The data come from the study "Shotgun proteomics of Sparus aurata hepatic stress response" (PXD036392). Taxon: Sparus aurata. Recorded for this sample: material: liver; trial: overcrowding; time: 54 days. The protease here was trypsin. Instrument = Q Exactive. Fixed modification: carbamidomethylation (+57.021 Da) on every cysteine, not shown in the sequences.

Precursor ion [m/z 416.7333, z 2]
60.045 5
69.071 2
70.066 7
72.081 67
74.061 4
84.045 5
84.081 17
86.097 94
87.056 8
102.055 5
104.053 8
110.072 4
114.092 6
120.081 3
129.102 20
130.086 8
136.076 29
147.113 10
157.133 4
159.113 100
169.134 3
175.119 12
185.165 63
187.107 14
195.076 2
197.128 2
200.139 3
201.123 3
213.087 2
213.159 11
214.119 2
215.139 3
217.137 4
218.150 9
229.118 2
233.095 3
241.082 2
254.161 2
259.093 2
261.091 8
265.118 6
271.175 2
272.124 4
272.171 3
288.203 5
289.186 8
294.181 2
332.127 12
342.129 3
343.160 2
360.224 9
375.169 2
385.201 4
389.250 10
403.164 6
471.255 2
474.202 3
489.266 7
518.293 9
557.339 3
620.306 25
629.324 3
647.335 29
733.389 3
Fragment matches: 147.113 y1, 218.150 y2, 289.186 y3, 360.224 y4, 489.266 y5, 620.306 y6, 733.389 y7, 213.159 b2, 129.102 y1-18, 130.086 y1-17, 200.139 y2-18, 201.123 y2-17, 271.175 y3-18, 471.255 y5-18, 185.165 a2, 214.119 int. AAA, 233.095 int. ME-28, 261.091 int. ME, 272.124 int. EAA, 332.127 int. MEA, 343.160 int. EAAA, 403.164 int. MEAA, 72.081 imm V, 84.045 imm E-18, 84.081 imm K-17, 86.097 imm L/I, 102.055 imm E, 104.053 imm M
Top candidate: VIMEAAAK (prob. 99%)
Modified residues: none
Molecular formula: C36H65N9O11S
Monoisotopic mass: 831.4524 Da
Mass error: -0.5 ppm
Intensity explained: 58%
Species: Sparus aurata
Precursor neutral mass: 831.452 Da